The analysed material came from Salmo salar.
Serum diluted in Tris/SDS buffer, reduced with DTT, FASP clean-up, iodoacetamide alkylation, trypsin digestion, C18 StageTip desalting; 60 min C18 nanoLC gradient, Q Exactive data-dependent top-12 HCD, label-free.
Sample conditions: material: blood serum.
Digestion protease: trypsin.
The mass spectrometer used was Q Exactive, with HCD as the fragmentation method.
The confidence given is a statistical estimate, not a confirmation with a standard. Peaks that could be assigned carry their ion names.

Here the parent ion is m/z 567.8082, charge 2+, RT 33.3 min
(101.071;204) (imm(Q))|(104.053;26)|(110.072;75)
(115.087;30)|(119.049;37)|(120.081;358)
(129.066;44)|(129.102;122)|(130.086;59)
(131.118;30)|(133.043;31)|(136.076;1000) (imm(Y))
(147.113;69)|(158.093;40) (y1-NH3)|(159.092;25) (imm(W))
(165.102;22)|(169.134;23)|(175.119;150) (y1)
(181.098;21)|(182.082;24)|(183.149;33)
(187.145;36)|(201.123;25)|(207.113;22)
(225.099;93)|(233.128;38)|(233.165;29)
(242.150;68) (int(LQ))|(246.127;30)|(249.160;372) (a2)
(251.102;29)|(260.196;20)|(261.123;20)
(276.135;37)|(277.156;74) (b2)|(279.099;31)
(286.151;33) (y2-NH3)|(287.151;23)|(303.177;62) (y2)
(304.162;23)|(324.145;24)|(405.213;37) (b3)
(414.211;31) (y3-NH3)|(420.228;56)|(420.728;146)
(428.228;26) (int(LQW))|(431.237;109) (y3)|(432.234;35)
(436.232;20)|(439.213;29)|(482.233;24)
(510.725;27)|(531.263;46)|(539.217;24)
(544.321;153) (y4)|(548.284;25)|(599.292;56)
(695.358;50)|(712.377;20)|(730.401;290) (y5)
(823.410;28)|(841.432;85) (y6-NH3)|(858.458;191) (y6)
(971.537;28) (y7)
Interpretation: YLQWIQQR (prob. 99%)
PTMs: none | Elemental formula: C53H79N15O13 | Calculated mass: 1133.5982 Da | Mass error: +3.2 ppm | Share of listed intensity explained: 59% | Precursor neutral mass: 1133.602 Da